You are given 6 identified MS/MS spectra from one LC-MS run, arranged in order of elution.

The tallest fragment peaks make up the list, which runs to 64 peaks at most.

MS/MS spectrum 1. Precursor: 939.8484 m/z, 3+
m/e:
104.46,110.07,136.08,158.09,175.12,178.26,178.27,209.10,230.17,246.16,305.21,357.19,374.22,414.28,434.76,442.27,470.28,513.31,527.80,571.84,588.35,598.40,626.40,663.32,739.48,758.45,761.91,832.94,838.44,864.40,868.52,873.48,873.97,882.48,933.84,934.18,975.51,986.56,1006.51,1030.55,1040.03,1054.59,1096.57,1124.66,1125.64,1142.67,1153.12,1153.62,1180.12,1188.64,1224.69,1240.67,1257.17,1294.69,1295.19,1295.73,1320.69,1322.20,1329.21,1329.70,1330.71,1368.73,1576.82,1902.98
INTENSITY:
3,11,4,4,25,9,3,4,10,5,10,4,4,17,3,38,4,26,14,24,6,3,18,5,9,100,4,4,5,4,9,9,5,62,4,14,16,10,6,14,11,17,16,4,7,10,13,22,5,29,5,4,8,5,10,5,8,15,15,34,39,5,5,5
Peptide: [TMTpro]-HALLEADVAAHQDRIDGITIQAR (99%)
Monoisotopic mass: 2816.5218 Da
Matched intensity: 78%
Taxon: Mus musculus
Neutral mass: 2816.523 Da
Explained peaks: 110.07 -> immonium H, 158.09 -> y1-17, 175.12 -> y1, 209.10 -> internal-AH, 246.16 -> y2, 305.21 -> cleaved tag, 357.19 -> y3-17, 374.22 -> y3, 414.28 -> a1, 434.76 -> b5^2, 442.27 -> b1, 470.28 -> b6^2, 513.31 -> b2, 527.80 -> b7^2, 571.84 -> y10^2, 588.35 -> y5, 598.40 -> a3, 626.40 -> b3, 739.48 -> b4, 758.45 -> y7, 761.91 -> y13^2, 832.94 -> y15^2, 838.44 -> b13^2, 868.52 -> b5, 873.48 -> y8, 873.97 -> y16-17^2, 882.48 -> y16^2, 933.84 -> precursor-18^3, 934.18 -> precursor-17^3, 975.51 -> y18^2, 986.56 -> y9, 1030.55 -> b16^2, 1040.03 -> y19^2, 1054.59 -> b7, 1096.57 -> y20^2, 1124.66 -> y10-18, 1125.64 -> y10-17, 1142.67 -> y10, 1153.12 -> y21^2, 1153.62 -> y21^2 iso1, 1180.12 -> y22-17^2, 1188.64 -> y22^2, 1224.69 -> b9, 1240.67 -> y11-17, 1295.73 -> b10, 1368.73 -> y12-17, 1576.82 -> y14-17

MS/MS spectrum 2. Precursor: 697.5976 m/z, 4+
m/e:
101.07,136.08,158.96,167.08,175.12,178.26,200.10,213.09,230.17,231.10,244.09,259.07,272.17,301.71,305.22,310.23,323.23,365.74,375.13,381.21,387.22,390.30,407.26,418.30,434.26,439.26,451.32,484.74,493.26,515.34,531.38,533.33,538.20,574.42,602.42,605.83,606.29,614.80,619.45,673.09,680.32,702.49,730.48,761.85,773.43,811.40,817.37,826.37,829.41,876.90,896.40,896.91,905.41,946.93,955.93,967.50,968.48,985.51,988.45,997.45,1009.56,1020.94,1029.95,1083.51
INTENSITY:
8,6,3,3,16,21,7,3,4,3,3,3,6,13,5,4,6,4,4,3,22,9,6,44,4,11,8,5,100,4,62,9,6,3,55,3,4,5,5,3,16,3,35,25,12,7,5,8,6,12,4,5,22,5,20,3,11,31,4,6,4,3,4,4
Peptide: [TMTpro]-ILAQM[Oxidation]TGTEYMQDPDEEALRR (99%)
Monoisotopic mass: 2786.3540 Da
Matched intensity: 80%
Taxon: Mus musculus
Neutral mass: 2786.361 Da
Explained peaks: 101.07 -> immonium Q, 136.08 -> immonium Y, 175.12 -> y1, 200.10 -> internal-AQ, 213.09 -> internal-DP, 231.10 -> internal-TE, 244.09 -> internal-QD, 305.22 -> cleaved tag, 375.13 -> internal-MQD, 387.22 -> y6^2, 390.30 -> a1, 418.30 -> b1, 484.74 -> y8-17^2, 493.26 -> y8^2, 515.34 -> y4, 531.38 -> b2, 538.20 -> internal-YMQD, 574.42 -> a3, 602.42 -> b3, 606.29 -> y10-17^2, 614.80 -> y10^2, 680.32 -> y11^2, 702.49 -> a4, 730.48 -> b4, 761.85 -> y12^2, 773.43 -> y6, 817.37 -> y13-18^2, 826.37 -> y13^2, 876.90 -> y14^2, 896.40 -> y15-18^2, 896.91 -> y15-18^2 iso1, 905.41 -> y15^2, 946.93 -> y16-18^2, 955.93 -> y16^2, 967.50 -> y8-18, 968.48 -> y8-17, 985.51 -> y8, 1020.94 -> y17-17^2, 1083.51 -> y9-17

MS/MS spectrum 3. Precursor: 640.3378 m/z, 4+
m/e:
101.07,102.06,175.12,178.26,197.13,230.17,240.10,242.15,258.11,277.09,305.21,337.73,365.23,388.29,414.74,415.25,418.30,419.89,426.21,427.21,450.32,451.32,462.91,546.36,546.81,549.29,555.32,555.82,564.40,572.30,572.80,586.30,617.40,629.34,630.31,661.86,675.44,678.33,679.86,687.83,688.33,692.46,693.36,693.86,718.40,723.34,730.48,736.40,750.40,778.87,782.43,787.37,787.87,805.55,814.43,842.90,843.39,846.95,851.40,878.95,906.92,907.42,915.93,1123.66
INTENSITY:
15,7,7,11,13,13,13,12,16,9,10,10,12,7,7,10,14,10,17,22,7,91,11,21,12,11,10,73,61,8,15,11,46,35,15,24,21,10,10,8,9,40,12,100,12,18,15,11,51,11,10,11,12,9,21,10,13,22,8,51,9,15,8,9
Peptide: [TMTpro]-IQALQQQADDAEDRAQGLQR (90%)
Monoisotopic mass: 2557.3169 Da
Matched intensity: 12%
Taxon: Mus musculus
Neutral mass: 2557.322 Da
Explained peaks: 101.07 -> immonium Q, 102.06 -> immonium E, 175.12 -> y1, 305.21 -> cleaved tag, 414.74 -> y7^2, 418.30 -> b1, 546.36 -> b2, 572.30 -> y10^2, 617.40 -> b3, 730.48 -> b4

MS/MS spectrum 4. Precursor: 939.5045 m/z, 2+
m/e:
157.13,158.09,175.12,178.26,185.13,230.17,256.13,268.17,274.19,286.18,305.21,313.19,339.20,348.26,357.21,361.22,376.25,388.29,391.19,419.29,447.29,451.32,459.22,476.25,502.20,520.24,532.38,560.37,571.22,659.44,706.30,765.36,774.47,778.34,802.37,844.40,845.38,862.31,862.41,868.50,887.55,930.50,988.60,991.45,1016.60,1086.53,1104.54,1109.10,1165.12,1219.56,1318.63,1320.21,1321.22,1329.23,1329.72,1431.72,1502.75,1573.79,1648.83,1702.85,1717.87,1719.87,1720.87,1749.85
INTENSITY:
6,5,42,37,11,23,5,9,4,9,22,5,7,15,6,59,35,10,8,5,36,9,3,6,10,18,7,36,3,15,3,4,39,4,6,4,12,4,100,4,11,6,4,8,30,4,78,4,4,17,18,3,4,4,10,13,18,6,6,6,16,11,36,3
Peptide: [TMTpro]-AALVDLEPGTMDSVR (99%)
Monoisotopic mass: 1876.9889 Da
Matched intensity: 71%
Taxon: Mus musculus
Neutral mass: 1876.994 Da
Explained peaks: 157.13 -> internal-AL-28, 158.09 -> y1-17, 175.12 -> y1, 185.13 -> internal-AL, 256.13 -> internal-PGT, 274.19 -> y2, 305.21 -> cleaved tag, 348.26 -> a1, 361.22 -> y3, 376.25 -> b1, 419.29 -> a2, 447.29 -> b2, 459.22 -> y4-17, 476.25 -> y4, 502.20 -> internal-PGTMD, 532.38 -> a3, 560.37 -> b3, 659.44 -> b4, 765.36 -> y7, 774.47 -> b5, 844.40 -> y8-18, 845.38 -> y8-17, 862.41 -> y8, 887.55 -> b6, 930.50 -> precursor-18^2, 988.60 -> a7, 991.45 -> y9, 1016.60 -> b7, 1086.53 -> y10-18, 1104.54 -> y10, 1219.56 -> y11, 1318.63 -> y12, 1431.72 -> y13, 1502.75 -> y14

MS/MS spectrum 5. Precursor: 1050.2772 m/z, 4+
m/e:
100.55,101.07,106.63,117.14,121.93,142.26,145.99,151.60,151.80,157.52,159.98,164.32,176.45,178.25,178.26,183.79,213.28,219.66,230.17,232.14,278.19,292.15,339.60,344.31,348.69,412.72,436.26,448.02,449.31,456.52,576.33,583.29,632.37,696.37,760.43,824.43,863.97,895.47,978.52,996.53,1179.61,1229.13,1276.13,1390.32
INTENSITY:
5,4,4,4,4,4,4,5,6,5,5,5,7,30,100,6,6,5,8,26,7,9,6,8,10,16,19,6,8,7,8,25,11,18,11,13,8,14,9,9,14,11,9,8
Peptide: [TMTpro]-MM[Oxidation]LQATGETITEDDIEELMK[TMTpro]DGDK[TMTpro]NNDGR (90%)
Monoisotopic mass: 4197.0697 Da
Matched intensity: 38%
Taxon: Mus musculus
Neutral mass: 4197.080 Da
Explained peaks: 101.07 -> immonium Q, 232.14 -> y2, 436.26 -> b1, 583.29 -> b2, 632.37 -> b3-64, 696.37 -> b3, 760.43 -> b4-64, 824.43 -> b4, 863.97 -> y10^2, 895.47 -> b5, 978.52 -> b6-18, 996.53 -> b6, 1179.61 -> y8, 1229.13 -> y16^2

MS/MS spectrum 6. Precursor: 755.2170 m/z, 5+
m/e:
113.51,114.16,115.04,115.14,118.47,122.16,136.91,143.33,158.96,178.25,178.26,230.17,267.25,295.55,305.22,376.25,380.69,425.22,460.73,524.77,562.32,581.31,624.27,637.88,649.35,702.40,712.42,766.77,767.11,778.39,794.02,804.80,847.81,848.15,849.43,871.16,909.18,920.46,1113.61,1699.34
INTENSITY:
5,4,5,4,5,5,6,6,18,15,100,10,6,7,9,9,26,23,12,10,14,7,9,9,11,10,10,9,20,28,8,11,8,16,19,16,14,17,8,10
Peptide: [TMTpro]-AEGSEAAQLAEIYGK[TMTpro]LEEIEADK[TMTpro]APAR (90%)
Monoisotopic mass: 3771.0512 Da
Matched intensity: 33%
Taxon: Mus musculus
Neutral mass: 3771.049 Da
Explained peaks: 305.22 -> cleaved tag, 376.25 -> b1, 562.32 -> b3, 637.88 -> y9^2, 649.35 -> b4, 702.40 -> y10^2, 712.42 -> y14^3, 766.77 -> y15^3, 767.11 -> y15^3 iso1, 778.39 -> b5, 849.43 -> b6, 871.16 -> y18^3, 920.46 -> b7

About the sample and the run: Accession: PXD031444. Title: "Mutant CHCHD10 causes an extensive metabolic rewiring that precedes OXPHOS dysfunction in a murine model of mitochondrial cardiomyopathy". The sample analysed here came from Mus musculus. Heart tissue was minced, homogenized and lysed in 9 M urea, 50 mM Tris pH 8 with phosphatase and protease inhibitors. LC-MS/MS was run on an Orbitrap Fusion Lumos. Sample details: material: heart. Proteins were subjected to digestion with trypsin. Instrument: Orbitrap Fusion Lumos (fragmentation by HCD).